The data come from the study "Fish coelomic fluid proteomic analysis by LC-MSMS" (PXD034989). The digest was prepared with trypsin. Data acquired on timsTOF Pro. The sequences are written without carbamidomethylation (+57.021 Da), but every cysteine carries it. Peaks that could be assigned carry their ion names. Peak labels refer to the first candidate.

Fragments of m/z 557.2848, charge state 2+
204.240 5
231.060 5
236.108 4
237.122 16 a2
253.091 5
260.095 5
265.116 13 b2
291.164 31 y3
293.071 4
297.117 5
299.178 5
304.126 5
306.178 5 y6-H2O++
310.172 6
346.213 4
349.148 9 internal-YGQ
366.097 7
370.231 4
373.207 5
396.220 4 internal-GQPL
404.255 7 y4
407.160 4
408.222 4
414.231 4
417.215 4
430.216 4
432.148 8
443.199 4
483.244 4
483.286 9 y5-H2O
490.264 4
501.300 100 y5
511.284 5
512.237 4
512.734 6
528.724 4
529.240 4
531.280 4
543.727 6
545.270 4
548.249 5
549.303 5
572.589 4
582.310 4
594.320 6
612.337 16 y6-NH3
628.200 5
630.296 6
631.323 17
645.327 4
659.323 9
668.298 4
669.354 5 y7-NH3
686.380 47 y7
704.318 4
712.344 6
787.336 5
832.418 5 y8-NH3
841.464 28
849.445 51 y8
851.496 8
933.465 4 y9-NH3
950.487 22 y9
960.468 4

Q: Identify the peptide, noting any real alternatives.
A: YTYGQPLSGK
Assignment confidence: 99%

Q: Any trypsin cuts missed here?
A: None were missed.

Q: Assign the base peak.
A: At m/z 501.300: y5, corresponding to the last 5 residues (PLSGK), charge 1+.